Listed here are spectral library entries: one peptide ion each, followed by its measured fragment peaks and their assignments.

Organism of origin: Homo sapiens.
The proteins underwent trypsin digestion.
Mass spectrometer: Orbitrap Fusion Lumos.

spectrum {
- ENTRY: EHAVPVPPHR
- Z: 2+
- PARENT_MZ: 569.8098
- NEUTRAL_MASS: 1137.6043
110.072; I=13 = Imm-H
129.103; I=19
130.086; I=4
136.076; I=8
147.113; I=5
166.061; I=6
175.119; I=4 = y1
186.123; I=4
230.113; I=6
237.124; I=5
249.099; I=15 = b2-H2O
267.109; I=27 = b2
273.135; I=6
276.101; I=4
284.104; I=9
301.130; I=21
320.136; I=18 = b3-H2O
336.166; I=5
338.146; I=45 = b3
391.211; I=8
398.229; I=10
409.223; I=5 = a4
419.207; I=9 = b4-H2O
437.216; I=19 = b4
505.291; I=4 = y9^2+
506.286; I=10 = y4
564.818; I=6
657.377; I=6
657.877; I=10
702.407; I=100 = y6
702.850; I=5
738.908; I=5
739.409; I=7
795.450; I=4
801.476; I=17 = y7
872.512; I=27 = y8
911.471; I=4
950.462; I=8
951.479; I=5
1128.633; I=4
}
Match probability: 0.99

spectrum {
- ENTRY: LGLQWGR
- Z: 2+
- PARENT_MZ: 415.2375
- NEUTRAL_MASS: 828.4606
101.072; I=7 = Imm-Q
102.055; I=4
110.071; I=4
120.081; I=7
129.102; I=6
133.061; I=4
133.086; I=18
143.119; I=7 = a2
147.113; I=4
159.077; I=3
171.114; I=12 = b2
175.119; I=16 = y1
177.112; I=4
178.339; I=3
183.113; I=4
197.128; I=4
201.123; I=23
215.139; I=14
227.103; I=3
229.119; I=4
232.140; I=8 = y2
242.151; I=4
243.134; I=12
244.166; I=4
284.196; I=3 = b3
326.967; I=18
344.977; I=100
359.241; I=4
399.007; I=3
401.192; I=4 = y3-NH3
418.221; I=26 = y3
472.328; I=9
528.267; I=4 = y4-H2O
529.256; I=8 = y4-NH3
530.331; I=4
546.279; I=27 = y4
583.361; I=4
600.393; I=9
659.364; I=12 = y5
716.384; I=48 = y6
}
Match probability: 0.99